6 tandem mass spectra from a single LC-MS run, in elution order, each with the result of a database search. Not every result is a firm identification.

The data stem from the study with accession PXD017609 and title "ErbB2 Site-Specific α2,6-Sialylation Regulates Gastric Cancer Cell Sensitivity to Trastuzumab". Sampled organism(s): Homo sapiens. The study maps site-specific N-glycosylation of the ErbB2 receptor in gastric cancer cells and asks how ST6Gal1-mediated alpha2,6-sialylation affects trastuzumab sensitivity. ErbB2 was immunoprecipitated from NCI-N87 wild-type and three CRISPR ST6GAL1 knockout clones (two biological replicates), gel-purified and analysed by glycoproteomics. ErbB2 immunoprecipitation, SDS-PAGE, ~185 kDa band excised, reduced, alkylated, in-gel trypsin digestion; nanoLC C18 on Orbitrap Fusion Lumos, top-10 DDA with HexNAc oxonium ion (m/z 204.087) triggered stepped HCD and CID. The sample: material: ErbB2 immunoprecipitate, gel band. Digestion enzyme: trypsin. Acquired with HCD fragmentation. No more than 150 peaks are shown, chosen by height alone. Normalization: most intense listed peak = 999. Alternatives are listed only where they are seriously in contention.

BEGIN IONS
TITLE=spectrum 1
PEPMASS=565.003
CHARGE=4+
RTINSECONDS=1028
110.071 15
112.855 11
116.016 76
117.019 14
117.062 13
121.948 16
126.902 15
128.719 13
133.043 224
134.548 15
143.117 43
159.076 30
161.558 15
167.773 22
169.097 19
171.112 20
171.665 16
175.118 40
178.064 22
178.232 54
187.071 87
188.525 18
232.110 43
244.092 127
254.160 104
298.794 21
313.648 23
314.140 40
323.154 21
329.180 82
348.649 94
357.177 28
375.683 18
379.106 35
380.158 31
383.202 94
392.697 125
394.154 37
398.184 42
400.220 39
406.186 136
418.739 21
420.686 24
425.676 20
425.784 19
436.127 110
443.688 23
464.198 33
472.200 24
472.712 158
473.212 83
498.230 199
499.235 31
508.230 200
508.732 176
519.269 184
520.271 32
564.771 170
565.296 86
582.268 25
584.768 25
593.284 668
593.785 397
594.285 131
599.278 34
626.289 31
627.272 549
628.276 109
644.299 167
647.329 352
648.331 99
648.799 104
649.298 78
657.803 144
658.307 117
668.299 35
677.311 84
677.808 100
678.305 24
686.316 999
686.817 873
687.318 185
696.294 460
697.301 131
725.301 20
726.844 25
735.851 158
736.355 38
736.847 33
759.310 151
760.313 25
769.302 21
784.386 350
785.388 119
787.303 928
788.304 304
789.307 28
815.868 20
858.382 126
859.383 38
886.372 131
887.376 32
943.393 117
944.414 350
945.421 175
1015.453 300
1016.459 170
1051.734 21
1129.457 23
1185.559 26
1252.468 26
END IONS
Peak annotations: y1 (175.118), y3 (406.186), y4 (519.269), y5 (647.329), y6 (784.386), y6^2 (392.697), y7 (944.414), y7^2 (472.712), y8 (1015.453), y8^2 (508.230), y10 (1185.559), y10^2 (593.284), y11^2 (657.803), y12^2 (686.316), y13^2 (735.851), y14^2 (815.868), b2 (254.160), b3 (383.202), b4 (498.230), b5 (627.272), b5^2 (314.140), b6 (787.303), b6^2 (394.154), b7 (886.372), b7^2 (443.688), b8 (943.393), b8^2 (472.200), b10 (1129.457), y7-NH3^2 (464.198), y10-NH3^2 (584.768), y11-H2O^2 (648.799), y12-H2O^2 (677.311), y12-NH3^2 (677.808), y13-H2O^2 (726.844), a5 (599.278), a6 (759.310), internal GL-CO (143.117), internal GE-CO (159.076), internal GL (171.112), internal GE (187.071), internal GEG (244.092), internal GEGL (357.177), immonium H (110.071), immonium C(cam) (133.043), y7^2 M+1 (473.212), b4 M+1 (499.235), y8^2 M+1 (508.732), y4 M+1 (520.271), y10^2 M+1 (593.785), y10^2 M+2 (594.285), b5 M+1 (628.276), y5 M+1 (648.331), y11-H2O^2 M+1 (649.298), y11^2 M+1 (658.307), y12-NH3^2 M+1 (678.305), y12^2 M+1 (686.817), y12^2 M+2 (687.318), y13^2 M+1 (736.355), a6 M+1 (760.313), y6 M+1 (785.388), b6 M+1 (788.304), b6 M+2 (789.307), b7 M+1 (887.376), y7 M+1 (945.421), y8 M+1 (1016.459)
Plausible peptides:
#1 RPEDEC[Carbamidomethyl]VGEGLAC[Carbamidomethyl]HQLC[Carbamidomethyl]AR | 0.99
Modified residues: carbamidomethylation on C6, carbamidomethylation on C13 and carbamidomethylation on C17; Matched intensity: 82%; Peptide ends: one end was not made by the enzyme

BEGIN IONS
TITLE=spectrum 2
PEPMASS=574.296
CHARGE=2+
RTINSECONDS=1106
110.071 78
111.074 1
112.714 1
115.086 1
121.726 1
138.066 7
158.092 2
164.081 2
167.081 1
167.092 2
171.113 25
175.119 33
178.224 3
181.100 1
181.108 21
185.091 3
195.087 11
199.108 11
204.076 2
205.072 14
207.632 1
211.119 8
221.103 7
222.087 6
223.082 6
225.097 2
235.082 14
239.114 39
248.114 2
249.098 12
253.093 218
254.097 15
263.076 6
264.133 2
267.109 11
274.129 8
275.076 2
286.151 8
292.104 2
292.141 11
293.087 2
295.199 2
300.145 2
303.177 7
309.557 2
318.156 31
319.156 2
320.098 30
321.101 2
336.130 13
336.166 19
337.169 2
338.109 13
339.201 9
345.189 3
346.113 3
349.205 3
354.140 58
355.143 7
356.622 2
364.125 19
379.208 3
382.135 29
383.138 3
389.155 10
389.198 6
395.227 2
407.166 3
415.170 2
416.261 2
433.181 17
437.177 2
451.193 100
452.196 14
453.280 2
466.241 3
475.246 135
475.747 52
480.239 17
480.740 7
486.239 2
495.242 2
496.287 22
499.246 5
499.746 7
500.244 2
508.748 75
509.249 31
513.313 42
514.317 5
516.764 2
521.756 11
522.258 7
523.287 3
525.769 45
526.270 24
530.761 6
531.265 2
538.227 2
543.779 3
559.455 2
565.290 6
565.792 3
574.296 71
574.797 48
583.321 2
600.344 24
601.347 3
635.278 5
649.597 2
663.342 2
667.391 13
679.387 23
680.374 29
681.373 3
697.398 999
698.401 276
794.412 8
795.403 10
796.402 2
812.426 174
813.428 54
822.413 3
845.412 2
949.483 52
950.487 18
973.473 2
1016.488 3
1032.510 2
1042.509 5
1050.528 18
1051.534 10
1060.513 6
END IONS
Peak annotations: y1 (175.119), y2 (303.177), y3 (416.261), y4 (513.313), y5 (600.344), y6 (697.398), y6^2 (349.205), y7 (812.426), y8 (949.483), y8^2 (475.246), y9 (1050.528), y9^2 (525.769), b2 (199.108), b3 (336.166), b4 (451.193), b6 (635.278), b8 (845.412), b9 (973.473), y1-NH3 (158.092), y2-NH3 (286.151), y4-NH3 (496.287), y5-NH3 (583.321), y6-H2O (679.387), y6-NH3 (680.374), y7-H2O (794.412), y7-NH3 (795.403), y8-H2O^2 (466.241), y9-H2O^2 (516.764), b3-H2O (318.156), b4-H2O (433.181), a2 (171.113), prec-H2O^2 (565.290), prec^2 (574.296), internal PS-H2O (167.081), internal PS (185.091), internal TH-CO (211.119), internal TH-H2O (221.103), internal HD-CO (225.097), internal TH (239.114), internal HD (253.093), internal THD-H2O (336.130), internal PLQ (339.201), internal THD (354.140), internal PSPL (395.227), internal HDPS (437.177), internal PSPLQ (523.287), immonium H (110.071), immonium H M+1 (111.074), internal HD M+1 (254.097), b3 M+1 (337.169), internal THD M+1 (355.143), b4 M+1 (452.196), y8^2 M+1 (475.747), y4 M+1 (514.317), y9^2 M+1 (526.270), prec-H2O^2 M+1 (565.792), prec^2 M+1 (574.797), y5 M+1 (601.347), y6-NH3 M+1 (681.373), y6 M+1 (698.401), y7-NH3 M+1 (796.402), y7 M+1 (813.428), y8 M+1 (950.487), y9 M+1 (1051.534)
Plausible peptides:
#1 PTHDPSPLQR | 0.99
Modified residues: none; Matched intensity: 85%; Peptide ends: one end was not made by the enzyme

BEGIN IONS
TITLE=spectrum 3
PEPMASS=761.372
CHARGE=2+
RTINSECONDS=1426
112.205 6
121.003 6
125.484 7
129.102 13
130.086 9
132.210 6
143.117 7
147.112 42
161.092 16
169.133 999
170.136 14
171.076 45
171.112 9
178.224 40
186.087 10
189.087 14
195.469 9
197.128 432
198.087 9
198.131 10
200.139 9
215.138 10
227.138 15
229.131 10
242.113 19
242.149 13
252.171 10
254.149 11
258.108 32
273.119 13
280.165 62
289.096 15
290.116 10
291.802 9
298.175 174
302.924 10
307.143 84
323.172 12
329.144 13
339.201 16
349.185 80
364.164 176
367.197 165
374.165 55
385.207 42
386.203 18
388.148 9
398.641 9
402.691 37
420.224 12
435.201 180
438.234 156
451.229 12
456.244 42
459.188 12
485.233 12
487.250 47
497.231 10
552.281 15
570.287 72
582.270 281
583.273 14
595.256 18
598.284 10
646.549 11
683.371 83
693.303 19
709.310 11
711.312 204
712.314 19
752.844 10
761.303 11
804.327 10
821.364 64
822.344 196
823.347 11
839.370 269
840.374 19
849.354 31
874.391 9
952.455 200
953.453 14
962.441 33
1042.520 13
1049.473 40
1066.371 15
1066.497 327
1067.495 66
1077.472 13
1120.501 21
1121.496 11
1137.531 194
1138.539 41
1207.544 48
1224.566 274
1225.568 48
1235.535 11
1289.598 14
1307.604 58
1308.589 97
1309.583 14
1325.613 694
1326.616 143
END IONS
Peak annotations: y1 (147.112), y2 (307.143), y3 (364.164), y4 (435.201), y5 (582.270), y6 (711.312), y7 (839.370), y8 (952.455), y9 (1066.497), y10 (1137.531), y11 (1224.566), y12 (1325.613), b2 (197.128), b3 (298.175), b4 (385.207), b5 (456.244), b6 (570.287), b7 (683.371), y1-H2O (129.102), y1-NH3 (130.086), y2-NH3 (290.116), y6-H2O (693.303), y7-H2O (821.364), y7-NH3 (822.344), y9-NH3 (1049.473), y10-NH3 (1120.501), y11-NH3 (1207.544), y12-H2O (1307.604), y12-NH3 (1308.589), b3-H2O (280.165), b4-H2O (367.197), b5-H2O (438.234), b6-H2O (552.281), a2 (169.133), internal TS-CO (161.092), internal TS-H2O (171.076), internal AN (186.087), internal TS (189.087), internal IQ (242.149), internal QE (258.108), internal SAN (273.119), internal AGC[Carbamidomethyl] (289.096), internal TSAN (374.165), internal SANI (386.203), internal NIQE (485.233), a2 M+1 (170.136), b2 M+1 (198.131), y5 M+1 (583.273), y6 M+1 (712.314), y7-NH3 M+1 (823.347), y7 M+1 (840.374), y8 M+1 (953.453), y9 M+1 (1067.495), y10-NH3 M+1 (1121.496), y10 M+1 (1138.539), y11 M+1 (1225.568), y12-NH3 M+1 (1309.583), y12 M+1 (1326.616)
Plausible peptides:
#1 [Delta:H(2)C(2)]-AVTSANIQEFAGC[Carbamidomethyl]K | 0.85
#2 another sequence or form | 0.15
Modified residues: an acetaldehyde adduct on the N-terminus and carbamidomethylation on C13; Matched intensity: 90%

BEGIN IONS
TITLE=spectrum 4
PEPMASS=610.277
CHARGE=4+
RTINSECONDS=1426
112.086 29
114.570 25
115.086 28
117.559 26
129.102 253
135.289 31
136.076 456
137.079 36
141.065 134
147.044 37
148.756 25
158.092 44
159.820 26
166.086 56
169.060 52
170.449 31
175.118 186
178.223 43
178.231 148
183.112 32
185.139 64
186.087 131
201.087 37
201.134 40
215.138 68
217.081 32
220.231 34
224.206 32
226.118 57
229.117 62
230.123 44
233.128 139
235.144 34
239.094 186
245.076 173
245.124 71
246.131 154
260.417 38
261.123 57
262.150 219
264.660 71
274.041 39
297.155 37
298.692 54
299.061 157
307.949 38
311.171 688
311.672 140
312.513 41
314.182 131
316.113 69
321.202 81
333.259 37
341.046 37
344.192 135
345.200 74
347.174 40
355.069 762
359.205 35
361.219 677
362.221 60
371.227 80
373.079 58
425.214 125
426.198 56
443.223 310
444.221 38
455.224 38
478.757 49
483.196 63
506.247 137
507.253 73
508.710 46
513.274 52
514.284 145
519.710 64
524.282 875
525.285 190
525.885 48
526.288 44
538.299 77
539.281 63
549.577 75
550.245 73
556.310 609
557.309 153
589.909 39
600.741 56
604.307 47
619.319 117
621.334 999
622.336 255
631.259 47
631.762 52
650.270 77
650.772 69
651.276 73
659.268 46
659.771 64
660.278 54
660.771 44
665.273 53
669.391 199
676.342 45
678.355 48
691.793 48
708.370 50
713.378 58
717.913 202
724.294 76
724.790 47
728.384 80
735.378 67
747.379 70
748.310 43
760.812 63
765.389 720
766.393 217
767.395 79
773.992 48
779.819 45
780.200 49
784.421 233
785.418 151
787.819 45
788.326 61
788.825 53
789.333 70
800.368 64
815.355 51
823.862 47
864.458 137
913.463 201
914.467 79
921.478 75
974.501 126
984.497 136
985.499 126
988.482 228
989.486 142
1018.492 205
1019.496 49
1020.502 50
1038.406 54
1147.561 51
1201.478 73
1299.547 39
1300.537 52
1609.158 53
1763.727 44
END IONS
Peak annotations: none
Plausible peptides: not identified

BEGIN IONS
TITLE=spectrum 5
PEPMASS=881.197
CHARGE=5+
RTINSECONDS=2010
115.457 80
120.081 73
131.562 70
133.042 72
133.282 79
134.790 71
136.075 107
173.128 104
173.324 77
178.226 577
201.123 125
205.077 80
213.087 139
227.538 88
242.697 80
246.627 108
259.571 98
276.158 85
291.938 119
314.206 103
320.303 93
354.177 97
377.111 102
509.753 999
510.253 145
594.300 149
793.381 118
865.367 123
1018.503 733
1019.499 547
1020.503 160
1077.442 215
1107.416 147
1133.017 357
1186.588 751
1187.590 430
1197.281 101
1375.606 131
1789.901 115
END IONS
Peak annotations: y7 (793.381), y10 (1018.503), y10^2 (509.753), y12 (1186.588), b2 (201.123), b3 (314.206), b10 (1107.416), a2 (173.128), internal PD (213.087), internal PQQ (354.177), immonium F (120.081), immonium C(cam) (133.042), immonium Y (136.075), y10^2 M+1 (510.253), y10 M+1 (1019.499), y10 M+2 (1020.503), y12 M+1 (1187.590)
Plausible peptides:
#1 SLLEDDDM[Oxidation]GDLVDAEEYLVPQQGFFC[Carbamidomethyl]PDPAPGAGGMVHHR picked at isotope +1 | 0.60
#2 another sequence or form | 0.40

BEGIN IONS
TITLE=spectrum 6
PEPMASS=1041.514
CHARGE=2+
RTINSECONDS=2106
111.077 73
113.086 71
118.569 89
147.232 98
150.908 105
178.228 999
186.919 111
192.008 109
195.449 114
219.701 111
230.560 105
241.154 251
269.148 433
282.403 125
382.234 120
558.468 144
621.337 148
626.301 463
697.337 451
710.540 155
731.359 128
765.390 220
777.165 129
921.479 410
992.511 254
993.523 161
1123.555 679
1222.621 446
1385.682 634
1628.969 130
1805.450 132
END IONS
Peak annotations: y5 (621.337), y7 (765.390), y9 (921.479), y10 (992.511), y11 (1123.555), y12 (1222.621), y13 (1385.682), b2 (269.148), b3 (382.234), b5 (626.301), b6 (697.337), a2 (241.154), y10 M+1 (993.523)
Plausible peptides:
#1 [Delta:H(2)C(2)]-EILDEAYVMAGVGSPYVSR | 0.90
Modified residues: an acetaldehyde adduct on the N-terminus; Matched intensity: 61%